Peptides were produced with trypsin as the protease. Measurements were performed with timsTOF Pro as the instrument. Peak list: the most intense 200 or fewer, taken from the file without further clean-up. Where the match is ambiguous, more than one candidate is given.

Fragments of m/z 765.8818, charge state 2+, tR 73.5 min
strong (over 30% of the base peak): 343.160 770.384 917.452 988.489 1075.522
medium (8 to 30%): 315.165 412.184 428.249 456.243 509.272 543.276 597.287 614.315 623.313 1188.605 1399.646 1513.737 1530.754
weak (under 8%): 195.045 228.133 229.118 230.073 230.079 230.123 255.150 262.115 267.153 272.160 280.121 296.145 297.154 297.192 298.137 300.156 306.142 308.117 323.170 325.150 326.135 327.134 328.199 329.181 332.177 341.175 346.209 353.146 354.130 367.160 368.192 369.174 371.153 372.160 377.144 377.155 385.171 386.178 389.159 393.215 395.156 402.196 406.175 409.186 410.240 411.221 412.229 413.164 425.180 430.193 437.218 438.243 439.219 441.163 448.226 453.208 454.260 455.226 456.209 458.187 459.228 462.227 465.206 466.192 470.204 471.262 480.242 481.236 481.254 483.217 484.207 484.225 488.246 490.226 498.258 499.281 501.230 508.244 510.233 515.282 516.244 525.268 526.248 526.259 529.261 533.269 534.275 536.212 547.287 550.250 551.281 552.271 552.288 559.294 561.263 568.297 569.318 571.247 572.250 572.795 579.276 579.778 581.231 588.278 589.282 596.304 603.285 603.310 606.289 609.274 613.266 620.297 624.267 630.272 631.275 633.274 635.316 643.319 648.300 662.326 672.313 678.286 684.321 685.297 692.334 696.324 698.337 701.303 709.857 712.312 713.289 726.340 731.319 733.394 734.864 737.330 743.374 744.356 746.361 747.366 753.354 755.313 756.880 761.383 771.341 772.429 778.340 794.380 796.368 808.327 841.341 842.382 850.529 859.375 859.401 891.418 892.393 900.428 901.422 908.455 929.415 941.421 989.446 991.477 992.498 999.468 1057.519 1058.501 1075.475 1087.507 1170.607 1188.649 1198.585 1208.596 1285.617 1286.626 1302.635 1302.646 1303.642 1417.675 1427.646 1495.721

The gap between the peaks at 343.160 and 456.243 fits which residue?
Taking the difference yields 113.083, in agreement with leucine or isoleucine (L/I), residue mass 113.084.

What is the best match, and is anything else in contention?
  IDNLSAFFNYQAK (confidence 99%)

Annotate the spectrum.
y9 (1075.522); b3 (343.160); y6 (770.384); y8 (988.489); y7 (917.452); y5 (623.313); a4 (428.249); b4 (456.243); y4 (509.272); a3 (315.165); prec (1530.754); y10 (1188.605); b6 (614.315); b6-17 (597.287); b5 (543.276); b6-18 (596.304); b7 (761.383); b7-17 (744.356); y12 (1417.675); y3-17 (329.181); y3 (346.209); y9-17 (1058.501); b3-18 (325.150); b5-18 (525.268); y5-17 (606.289); int DNLS (430.193); y6-17 (753.354); b5-17 (526.248); b8 (908.455); y3-18 (328.199); y11-17^2 (643.319); a5 (515.282); b2 (229.118); y11 (1302.646); b8-17 (891.418); int FFNY (572.250); b7-18 (743.374); y11-17 (1285.617); prec-18^2 (756.880); int SAF (306.142); y9-18 (1057.519); int NL (228.133); y9-18^2 (529.261); int FNY (425.180); int DN (230.079); y7-17 (900.428); int NYQ (406.175); int LSA (272.160); int FFN (409.186); b3-17 (326.135); b4-17 (439.219); y7^2 (459.228)

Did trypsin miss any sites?
No missed sites.

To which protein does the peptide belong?
TonB-dependent siderophore receptor (Fjoh_4039, A5FCM0), residues 420 to 432.

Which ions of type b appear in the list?
b2, b3, b4, b5, b6, b7 and b8.

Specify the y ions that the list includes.
y3, y4, y5, y6, y7, y8, y9, y10, y11 and y12.